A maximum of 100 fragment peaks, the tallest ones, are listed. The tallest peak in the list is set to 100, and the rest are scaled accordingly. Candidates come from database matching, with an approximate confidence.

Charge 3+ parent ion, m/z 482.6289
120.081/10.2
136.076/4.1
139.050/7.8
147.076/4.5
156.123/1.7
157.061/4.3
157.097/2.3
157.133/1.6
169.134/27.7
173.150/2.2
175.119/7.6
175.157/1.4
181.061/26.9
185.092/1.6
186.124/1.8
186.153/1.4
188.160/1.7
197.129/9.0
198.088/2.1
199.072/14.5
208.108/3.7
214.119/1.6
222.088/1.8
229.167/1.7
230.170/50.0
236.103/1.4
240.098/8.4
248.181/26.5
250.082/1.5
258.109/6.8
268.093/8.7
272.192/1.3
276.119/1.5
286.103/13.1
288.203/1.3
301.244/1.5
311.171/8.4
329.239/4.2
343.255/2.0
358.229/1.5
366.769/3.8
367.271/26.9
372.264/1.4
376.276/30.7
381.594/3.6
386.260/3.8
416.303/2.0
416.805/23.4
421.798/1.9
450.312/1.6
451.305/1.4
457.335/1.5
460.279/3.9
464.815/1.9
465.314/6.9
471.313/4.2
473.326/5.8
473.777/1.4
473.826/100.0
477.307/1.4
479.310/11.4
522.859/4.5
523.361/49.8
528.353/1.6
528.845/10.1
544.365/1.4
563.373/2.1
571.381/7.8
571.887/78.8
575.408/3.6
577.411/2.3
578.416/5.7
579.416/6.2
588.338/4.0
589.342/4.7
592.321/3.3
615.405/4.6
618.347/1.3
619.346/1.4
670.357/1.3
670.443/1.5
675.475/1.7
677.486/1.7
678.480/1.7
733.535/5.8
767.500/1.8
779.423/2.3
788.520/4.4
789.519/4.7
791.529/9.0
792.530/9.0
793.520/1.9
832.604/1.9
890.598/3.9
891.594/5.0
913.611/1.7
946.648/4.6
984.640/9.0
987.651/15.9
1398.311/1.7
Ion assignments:
376.276,y1 +K[TMT6plex]
733.535,y2 +K[TMT6plex]
367.271,y2^2
832.604,y3 +V
416.805,y3^2
946.648,y4 +N
473.826,y4^2
523.361,y5^2 +V
571.887,y6^2 +P
381.594,y6^3
615.405,y7^2 +S
465.314,y4-NH3^2
563.373,y6-NH3^2
199.072,b2-H2O
286.103,b3-H2O
276.119,a3
157.097,internal SP-CO
169.134,internal PV-CO
185.092,internal SP
186.124,internal VN-CO
197.129,internal PV
214.119,internal VN
311.171,internal PVN
457.335,internal VK[TMT6plex]
571.381,internal NVK[TMT6plex]
670.443,internal VNVK[TMT6plex]
767.500,internal PVNVK[TMT6plex]
230.170,whole tag
Top candidate: [Acetyl]-SSSPVNVK[TMT6plex]K[TMT6plex]
Conf.: 99%
PTMs: acetylation on the N-terminus, a TMT 6/10/11-plex tag on K8 and a TMT 6/10/11-plex tag on K9
Elemental formula: C58[13C]8H114N14[15N]2O19
Theoretical neutral mass: 1444.8655 Da
Precursor mass error: -0.5 ppm
Matched intensity: 60%
Cleavages seen: 7 of 8
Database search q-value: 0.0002
From protein: Heterogeneous nuclear ribonucleoprotein U (HNRNPU, Q00839)
Protein positions: 2-10
Species: Homo sapiens
Precursor neutral mass: 1444.865 Da

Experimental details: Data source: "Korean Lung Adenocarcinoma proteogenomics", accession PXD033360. Origin (species): Homo sapiens. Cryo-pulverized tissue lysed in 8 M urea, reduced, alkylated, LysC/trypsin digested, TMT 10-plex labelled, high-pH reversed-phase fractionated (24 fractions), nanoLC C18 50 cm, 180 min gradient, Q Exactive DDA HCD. Sample details: material: lung tissue; clinical group: never-smoker lung adenocarcinoma without EGFR or ALK alteration; extract: tryptic peptides, high-pH reversed-phase fraction, global proteome; fraction: 24. For digestion, trypsin was used. MS2 spectra: HCD, acquired on Q Exactive.